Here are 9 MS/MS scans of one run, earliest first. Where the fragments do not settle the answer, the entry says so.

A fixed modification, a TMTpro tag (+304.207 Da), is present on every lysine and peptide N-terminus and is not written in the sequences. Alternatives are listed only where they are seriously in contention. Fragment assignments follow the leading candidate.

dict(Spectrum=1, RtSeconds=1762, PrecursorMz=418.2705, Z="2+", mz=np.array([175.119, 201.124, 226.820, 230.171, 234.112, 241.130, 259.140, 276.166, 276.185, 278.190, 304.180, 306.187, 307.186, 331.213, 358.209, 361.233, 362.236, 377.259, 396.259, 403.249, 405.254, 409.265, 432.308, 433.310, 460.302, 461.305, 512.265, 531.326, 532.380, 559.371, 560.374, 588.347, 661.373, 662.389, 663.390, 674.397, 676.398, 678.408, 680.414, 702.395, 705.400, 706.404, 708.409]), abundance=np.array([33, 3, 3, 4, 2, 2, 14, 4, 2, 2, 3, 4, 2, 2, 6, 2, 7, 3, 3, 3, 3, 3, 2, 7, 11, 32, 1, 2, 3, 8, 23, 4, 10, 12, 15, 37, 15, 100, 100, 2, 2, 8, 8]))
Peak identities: no ion series assigned
Shortlist: unidentified

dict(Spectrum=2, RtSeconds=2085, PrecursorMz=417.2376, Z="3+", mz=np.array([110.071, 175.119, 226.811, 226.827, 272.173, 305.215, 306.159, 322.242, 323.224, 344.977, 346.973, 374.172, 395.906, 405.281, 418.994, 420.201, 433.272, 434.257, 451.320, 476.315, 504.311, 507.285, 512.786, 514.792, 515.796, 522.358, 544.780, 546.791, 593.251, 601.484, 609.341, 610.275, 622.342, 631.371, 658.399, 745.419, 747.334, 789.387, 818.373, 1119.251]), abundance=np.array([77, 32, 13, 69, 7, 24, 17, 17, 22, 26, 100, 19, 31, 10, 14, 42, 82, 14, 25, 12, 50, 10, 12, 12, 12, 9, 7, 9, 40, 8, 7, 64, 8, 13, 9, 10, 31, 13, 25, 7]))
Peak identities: no ion series assigned
Shortlist: no reliable match

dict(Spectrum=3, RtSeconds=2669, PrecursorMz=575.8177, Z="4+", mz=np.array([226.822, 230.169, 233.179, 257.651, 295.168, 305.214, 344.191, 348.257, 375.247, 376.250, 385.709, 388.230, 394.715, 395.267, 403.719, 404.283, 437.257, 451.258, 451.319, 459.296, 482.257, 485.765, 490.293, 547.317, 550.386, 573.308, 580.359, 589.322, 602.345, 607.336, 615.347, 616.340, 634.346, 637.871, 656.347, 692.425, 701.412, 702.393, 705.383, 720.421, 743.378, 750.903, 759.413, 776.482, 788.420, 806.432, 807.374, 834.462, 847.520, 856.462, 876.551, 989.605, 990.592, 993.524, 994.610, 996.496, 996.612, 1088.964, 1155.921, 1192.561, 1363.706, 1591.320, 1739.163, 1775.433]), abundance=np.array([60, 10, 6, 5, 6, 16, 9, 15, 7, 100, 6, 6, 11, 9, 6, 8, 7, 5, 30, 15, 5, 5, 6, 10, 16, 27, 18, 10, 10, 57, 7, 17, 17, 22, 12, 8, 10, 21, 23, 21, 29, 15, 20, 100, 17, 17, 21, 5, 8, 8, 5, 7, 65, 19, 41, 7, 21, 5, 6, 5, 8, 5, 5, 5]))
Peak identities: no ion series assigned
Shortlist: unidentified
Part of the spectrum fits: AGGGSATLSM[Oxidation]GQAAAR/3 at m/z 575.97, with 388.230: y4, 490.293: b3, 547.317: b4, 573.308: y6, 634.346: b5, 705.383: b6, 806.432: b7, 807.374: y8

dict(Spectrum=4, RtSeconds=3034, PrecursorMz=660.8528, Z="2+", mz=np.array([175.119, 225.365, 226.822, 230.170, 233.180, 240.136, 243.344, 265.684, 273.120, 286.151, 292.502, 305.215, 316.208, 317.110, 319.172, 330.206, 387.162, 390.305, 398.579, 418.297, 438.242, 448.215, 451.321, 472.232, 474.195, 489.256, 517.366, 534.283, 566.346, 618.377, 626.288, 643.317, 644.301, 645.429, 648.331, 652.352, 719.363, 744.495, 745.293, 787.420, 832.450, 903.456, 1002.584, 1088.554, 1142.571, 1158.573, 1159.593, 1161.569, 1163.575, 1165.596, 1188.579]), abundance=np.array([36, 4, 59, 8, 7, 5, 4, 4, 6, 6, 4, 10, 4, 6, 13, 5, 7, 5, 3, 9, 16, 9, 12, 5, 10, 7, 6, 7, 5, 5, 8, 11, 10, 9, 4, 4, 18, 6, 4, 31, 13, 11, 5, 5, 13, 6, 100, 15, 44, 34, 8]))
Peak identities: 175.119: y1, 787.420: y6, 719.363: b5, 832.450: b6, 305.215: whole tag, 534.283: b3, 489.256: y3, 286.151: y2-NH3, 472.232: y3-NH3, 648.331: b4
Shortlist:
  GGDNALWQR	medium, 75%

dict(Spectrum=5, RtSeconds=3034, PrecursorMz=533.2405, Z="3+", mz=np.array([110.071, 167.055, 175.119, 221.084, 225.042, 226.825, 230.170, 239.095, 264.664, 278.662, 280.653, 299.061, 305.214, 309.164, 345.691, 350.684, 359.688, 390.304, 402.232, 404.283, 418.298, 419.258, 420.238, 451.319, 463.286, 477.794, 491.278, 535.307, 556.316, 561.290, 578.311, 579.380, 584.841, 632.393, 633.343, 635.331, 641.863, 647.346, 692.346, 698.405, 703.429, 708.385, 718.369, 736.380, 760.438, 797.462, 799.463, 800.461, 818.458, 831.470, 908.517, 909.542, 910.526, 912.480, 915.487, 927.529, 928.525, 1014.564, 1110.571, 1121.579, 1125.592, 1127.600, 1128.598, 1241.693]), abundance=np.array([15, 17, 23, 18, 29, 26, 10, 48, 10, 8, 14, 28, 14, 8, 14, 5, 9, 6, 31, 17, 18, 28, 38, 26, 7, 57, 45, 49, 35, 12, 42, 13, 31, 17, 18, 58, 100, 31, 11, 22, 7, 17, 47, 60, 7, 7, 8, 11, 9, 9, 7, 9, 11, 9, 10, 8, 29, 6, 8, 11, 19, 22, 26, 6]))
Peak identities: no ion series assigned
Shortlist: not identified

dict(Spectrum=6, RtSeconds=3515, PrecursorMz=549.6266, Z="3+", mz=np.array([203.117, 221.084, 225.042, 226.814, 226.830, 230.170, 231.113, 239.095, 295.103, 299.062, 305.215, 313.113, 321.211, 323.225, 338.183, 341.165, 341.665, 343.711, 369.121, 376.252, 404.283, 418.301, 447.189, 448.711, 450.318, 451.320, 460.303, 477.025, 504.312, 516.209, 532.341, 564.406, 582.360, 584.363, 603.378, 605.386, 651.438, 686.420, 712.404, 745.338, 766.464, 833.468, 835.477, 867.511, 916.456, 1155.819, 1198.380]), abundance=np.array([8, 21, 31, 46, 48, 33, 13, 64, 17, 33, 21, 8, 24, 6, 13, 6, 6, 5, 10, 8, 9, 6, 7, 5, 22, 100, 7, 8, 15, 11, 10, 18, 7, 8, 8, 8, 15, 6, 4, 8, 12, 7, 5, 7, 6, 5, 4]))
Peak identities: no ion series assigned
Shortlist: unidentified

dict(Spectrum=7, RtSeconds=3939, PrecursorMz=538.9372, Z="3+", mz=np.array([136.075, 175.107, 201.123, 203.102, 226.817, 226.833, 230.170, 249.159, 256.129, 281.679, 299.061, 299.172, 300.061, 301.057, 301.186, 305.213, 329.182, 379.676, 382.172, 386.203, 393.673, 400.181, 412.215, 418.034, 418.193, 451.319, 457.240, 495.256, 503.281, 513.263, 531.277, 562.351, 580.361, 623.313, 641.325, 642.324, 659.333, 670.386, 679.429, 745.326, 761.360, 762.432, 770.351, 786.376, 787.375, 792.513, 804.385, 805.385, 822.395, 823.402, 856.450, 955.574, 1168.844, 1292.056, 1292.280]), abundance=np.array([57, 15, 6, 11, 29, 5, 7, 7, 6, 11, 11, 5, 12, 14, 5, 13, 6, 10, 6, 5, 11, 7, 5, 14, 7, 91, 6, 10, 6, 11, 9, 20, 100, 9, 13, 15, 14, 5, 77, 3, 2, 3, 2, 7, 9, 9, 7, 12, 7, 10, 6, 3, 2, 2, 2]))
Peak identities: no ion series assigned
Shortlist: no peptide assigned

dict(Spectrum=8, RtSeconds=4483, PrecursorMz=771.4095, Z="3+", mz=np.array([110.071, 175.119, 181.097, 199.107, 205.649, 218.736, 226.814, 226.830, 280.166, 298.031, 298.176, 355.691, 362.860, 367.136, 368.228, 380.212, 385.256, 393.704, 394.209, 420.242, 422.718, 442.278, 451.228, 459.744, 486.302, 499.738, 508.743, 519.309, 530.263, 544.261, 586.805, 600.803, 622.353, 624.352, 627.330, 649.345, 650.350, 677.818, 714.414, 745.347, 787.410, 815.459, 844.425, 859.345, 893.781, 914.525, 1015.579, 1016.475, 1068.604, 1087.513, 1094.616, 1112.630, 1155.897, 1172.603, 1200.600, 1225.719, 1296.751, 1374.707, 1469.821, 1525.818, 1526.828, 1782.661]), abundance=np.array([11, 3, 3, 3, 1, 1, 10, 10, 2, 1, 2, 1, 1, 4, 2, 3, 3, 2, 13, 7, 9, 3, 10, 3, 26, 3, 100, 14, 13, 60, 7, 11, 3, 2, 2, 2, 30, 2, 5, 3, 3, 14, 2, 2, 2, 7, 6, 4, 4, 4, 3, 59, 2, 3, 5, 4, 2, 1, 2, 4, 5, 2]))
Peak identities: 508.743: b7^2+, 544.261: b8^2+, 1112.630: y10, 650.350: b3, 486.302: y4, 815.459: y7, 519.309: b2, 394.209: b4^2+, 600.803: b9^2+, 110.071: immonium H, 451.228: b6^2+, 422.718: b5^2+, 420.242: b1, 914.525: y8, 1015.579: y9, 714.414: y6, 1526.828: y15 M+1, 1200.600: b9, 1225.719: y11, 1087.513: b8, 1016.475: b7, 367.136: int(HGGD), 1525.818: y15, 1094.616: y10-H2O, 385.256: y3, 175.119: y1, 181.097: int(PT-H2O), 199.107: int(PT), 1172.603: a9, 787.410: b4, 499.738: b7-H2O^2+, 622.353: a3, 1296.751: y12, 368.228: y3-NH3, 627.330: int(PTVTLD), 844.425: b5, 280.166: int(PTV-H2O), 298.176: int(PTV)
Shortlist:
  DVMHGGDALPTVTLDTPIR	high, 99%
Modified residues: only the fixed ones
Precursor error: -4.3 ppm
Residues the ladder does not order: L14-D15, P17-I18

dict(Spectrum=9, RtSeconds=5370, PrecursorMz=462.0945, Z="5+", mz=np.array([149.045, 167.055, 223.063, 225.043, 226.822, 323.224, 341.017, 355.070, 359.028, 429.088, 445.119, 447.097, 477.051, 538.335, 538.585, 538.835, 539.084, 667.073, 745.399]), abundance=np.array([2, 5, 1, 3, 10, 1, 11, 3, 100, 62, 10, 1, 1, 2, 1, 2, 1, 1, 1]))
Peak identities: no ion series assigned
Shortlist: unassigned

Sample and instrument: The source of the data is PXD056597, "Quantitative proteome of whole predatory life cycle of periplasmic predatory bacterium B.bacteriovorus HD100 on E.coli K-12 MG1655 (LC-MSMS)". The sample analysed here came from Bdellovibrio bacteriovorus HD100. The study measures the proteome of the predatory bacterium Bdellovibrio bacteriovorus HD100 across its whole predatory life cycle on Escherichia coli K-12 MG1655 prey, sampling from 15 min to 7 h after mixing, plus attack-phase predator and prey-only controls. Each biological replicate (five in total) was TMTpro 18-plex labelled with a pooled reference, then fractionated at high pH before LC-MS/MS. Sample details: strain: HD100 and K-12 MG1655; material: cell pellet; genotype: wild type; medium: Ca/HEPES buffer. Peptides were generated by digestion with trypsin. The instrument in this experiment was Orbitrap Fusion Lumos.